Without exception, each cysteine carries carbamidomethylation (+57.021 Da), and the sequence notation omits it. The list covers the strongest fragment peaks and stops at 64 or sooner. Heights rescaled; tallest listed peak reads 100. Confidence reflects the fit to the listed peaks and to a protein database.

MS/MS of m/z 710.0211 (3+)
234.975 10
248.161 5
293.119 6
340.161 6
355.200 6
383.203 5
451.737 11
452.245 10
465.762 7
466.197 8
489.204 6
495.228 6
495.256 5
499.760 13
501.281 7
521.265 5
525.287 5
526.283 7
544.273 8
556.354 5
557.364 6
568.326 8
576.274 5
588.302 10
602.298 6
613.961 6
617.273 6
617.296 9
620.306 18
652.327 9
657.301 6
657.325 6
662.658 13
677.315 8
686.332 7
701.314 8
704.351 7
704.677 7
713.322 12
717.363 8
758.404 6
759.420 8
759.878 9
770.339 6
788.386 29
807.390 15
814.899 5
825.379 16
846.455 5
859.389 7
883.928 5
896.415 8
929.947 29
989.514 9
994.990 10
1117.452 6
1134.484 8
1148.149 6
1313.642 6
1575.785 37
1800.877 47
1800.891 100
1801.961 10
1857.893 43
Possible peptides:
  AAGAGPGAGSGAAGSVSGSSDGKPVR (prob. 90%)
Theoretical neutral mass: 2127.0305 Da
Intensity explained: 38%
Bond coverage: 13 of 25
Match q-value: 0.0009
Protein match: Selenide, water dikinase (CHLRE_13g562501v5, A0A2K3CZ09)
Protein positions: 78-103
Termini: one end was not made by the enzyme
Residues the ladder does not order: G3-A4, P6-A8, S10-A12, S15-V16, G18-S19, S20-D21, G22-R26
Peak identities:
234.975 10 ?
248.161 5 ?
293.119 6 ?
340.161 6 ?
355.200 6 ?
383.203 5 ?
451.737 11 y9 2+
452.245 10 ?
465.762 7 ?
466.197 8 ?
489.204 6 ?
495.228 6 ?
495.256 5 y10 2+
499.760 13 ?
501.281 7 ?
521.265 5 ?
525.287 5 ?
526.283 7 ?
544.273 8 ?
556.354 5 y5
557.364 6 ?
568.326 8 ?
576.274 5 ?
588.302 10 y12 2+
602.298 6 ?
613.961 6 ?
617.273 6 ?
617.296 9 ?
620.306 18 ?
652.327 9 y14 2+
657.301 6 ?
657.325 6 ?
662.658 13 y24 3+
677.315 8 ?
686.332 7 y25 3+
701.314 8 ?
704.351 7 prec-NH3 3+
704.677 7 ?
713.322 12 ?
717.363 8 ?
758.404 6 y7
759.420 8 ?
759.878 9 y17 2+
770.339 6 ?
788.386 29 y18 2+
807.390 15 ?
814.899 5 y19-H2O 2+
825.379 16 b12
846.455 5 ?
859.389 7 ?
883.928 5 ?
896.415 8 b13
929.947 29 ?
989.514 9 y10
994.990 10 ?
1117.452 6 ?
1134.484 8 ?
1148.149 6 ?
1313.642 6 ?
1575.785 37 y18
1800.877 47 y21
1800.891 100 ?
1801.961 10 ?
1857.893 43 y22

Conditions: The sample was taken from Chlamydomonas reinhardtii. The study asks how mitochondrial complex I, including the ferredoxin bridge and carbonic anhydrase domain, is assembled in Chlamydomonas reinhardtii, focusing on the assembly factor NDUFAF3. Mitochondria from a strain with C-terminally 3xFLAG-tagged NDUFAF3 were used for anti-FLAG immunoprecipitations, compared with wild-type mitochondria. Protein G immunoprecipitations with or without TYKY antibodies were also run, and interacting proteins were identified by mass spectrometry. The enzyme used for digestion was trypsin. Spectra from Q Exactive.